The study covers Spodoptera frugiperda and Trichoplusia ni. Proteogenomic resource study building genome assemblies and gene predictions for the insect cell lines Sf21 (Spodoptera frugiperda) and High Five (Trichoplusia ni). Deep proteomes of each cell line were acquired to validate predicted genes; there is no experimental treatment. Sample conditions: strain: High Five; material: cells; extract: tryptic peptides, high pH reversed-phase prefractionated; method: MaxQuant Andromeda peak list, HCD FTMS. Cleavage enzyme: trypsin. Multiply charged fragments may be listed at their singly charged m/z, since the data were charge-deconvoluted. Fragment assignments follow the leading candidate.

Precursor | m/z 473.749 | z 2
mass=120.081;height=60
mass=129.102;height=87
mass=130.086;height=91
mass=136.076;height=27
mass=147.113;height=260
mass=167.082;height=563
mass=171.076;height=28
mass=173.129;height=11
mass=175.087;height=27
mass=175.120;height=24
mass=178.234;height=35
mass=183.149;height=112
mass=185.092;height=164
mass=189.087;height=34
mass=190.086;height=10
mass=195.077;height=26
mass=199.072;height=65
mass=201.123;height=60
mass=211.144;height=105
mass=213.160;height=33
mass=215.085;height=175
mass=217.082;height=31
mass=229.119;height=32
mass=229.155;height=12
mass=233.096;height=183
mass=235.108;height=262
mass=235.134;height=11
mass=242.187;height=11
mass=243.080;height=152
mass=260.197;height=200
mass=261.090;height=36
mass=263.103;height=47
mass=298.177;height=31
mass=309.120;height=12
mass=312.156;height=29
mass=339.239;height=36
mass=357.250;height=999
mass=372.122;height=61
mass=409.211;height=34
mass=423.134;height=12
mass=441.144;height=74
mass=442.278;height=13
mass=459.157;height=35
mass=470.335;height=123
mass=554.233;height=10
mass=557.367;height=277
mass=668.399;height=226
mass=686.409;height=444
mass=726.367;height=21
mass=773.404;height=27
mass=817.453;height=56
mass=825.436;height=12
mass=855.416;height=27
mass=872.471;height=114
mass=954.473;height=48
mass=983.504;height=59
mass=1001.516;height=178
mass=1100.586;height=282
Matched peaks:
y1+ +K	147.113
y2+ +L	260.197
y3+ +P	357.250
y4+ +L	470.335
y5+ +S	557.367
y6+ +E	686.409
y7+ +M	817.453
b2+ +EM	261.090
y1-H2O+	129.102
y1-NH3+	130.086
y2-H2O+	242.187
y3-H2O+	339.239
y6-H2O+	668.399
b2-H2O+	243.080
b3-H2O+	372.122
b4-H2O+	459.157
a2+	233.096
int SL-CO	173.129
int LP-CO	183.149
int ES-CO	189.087
int ES-H2O	199.072
int SL	201.123
int LP	211.144
int ES	217.082
int SLP	298.177
Peptide candidates: {"EMESLPLK": "very strong"}
Modifications: none
Formula: C41H71N9O14S
Calculated mass: 945.4841 Da
Bonds covered: 7 of 7
Stretches of unproven order: none